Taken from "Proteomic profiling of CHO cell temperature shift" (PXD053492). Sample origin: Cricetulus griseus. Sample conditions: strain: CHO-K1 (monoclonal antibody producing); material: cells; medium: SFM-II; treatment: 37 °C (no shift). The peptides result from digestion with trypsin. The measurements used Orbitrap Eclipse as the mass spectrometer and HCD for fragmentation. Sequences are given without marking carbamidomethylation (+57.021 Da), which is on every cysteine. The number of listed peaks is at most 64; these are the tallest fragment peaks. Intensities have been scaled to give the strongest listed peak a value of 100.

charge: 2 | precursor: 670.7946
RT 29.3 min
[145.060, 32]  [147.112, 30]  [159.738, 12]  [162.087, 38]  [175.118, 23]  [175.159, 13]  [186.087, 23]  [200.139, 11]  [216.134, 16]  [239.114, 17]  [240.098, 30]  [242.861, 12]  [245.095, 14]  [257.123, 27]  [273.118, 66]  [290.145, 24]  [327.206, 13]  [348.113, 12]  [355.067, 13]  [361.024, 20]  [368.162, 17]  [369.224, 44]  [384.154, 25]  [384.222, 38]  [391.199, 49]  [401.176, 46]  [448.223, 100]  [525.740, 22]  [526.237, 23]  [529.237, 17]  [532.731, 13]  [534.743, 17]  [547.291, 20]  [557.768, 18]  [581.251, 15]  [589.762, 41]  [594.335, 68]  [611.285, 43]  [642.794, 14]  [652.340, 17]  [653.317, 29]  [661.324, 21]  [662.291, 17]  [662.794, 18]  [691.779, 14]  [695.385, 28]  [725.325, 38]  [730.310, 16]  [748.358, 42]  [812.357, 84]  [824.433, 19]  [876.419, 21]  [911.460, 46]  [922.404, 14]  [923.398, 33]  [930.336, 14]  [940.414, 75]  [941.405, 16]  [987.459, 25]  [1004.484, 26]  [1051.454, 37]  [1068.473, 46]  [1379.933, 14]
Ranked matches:
- SGQQQSNYGPM(+15.99)K | 0.95
Monoisotopic mass: 1339.5827 Da
Mass error: -6.0 ppm
Explained intensity: 59%
Precursor neutral mass: 1339.575 Da
Residues whose order the peaks leave open: S1-G2, P10-M11
Fragment assignments: 145.060 (b2); 147.112 (y1); 186.087 (internal GQ); 245.095 (internal PM(+15.99)); 257.123 (internal QQ); 273.118 (b3); 384.154 (b4-NH3); 384.222 (y4-CH4SO); 391.199 (y3); 401.176 (b4); 448.223 (y4); 525.740 (y9-H2O 2+); 529.237 (b5); 534.743 (y9 2+); 589.762 (y10-H2O 2+); 611.285 (y5); 661.324 (y6-CH4SO); 662.291 (prec-NH3 2+); 662.794 (prec-NH3 2+ M+1); 725.325 (y6); 730.310 (b7); 748.358 (y7-CH4SO); 812.357 (y7); 876.419 (y8-CH4SO); 922.404 (y8-H2O); 923.398 (y8-NH3); 940.414 (y8); 1051.454 (y9-NH3); 1068.473 (y9)